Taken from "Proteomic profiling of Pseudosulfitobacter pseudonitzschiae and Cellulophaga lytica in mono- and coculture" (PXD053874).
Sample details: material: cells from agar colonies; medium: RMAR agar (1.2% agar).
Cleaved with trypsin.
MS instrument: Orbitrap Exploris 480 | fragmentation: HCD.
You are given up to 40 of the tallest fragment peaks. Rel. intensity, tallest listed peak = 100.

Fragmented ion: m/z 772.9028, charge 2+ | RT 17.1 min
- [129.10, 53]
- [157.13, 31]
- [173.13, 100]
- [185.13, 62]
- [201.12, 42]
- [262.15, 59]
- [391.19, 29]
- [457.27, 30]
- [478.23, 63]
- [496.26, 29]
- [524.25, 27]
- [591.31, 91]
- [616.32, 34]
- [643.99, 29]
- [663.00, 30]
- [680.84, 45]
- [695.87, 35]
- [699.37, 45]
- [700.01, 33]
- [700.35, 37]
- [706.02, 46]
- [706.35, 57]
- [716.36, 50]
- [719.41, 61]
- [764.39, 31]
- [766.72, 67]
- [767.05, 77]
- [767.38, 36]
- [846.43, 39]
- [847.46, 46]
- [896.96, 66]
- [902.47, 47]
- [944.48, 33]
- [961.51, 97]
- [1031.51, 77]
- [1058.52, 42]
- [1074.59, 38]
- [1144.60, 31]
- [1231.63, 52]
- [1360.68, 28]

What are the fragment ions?
- 1031.51: y8
- 185.13: b2
- 1231.63: y10
- 716.36: y12²⁺
- 902.47: y7
- 680.84: y11²⁺
- 699.37: b12²⁺
- 616.32: y10²⁺
- 157.13: a2
- 1144.60: y9
- 764.39: precursor-NH3²⁺
- 391.19: y3
- 1360.68: y11

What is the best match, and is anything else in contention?
LAESLEQNRLKDE (confidence 0.99)

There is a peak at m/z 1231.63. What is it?
mz=1231.63; ion=y10; description=the last 10 residues (SLEQNRLKDE), charge 1+

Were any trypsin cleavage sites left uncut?
The chain stayed uncut after R9 and K11, which makes 2.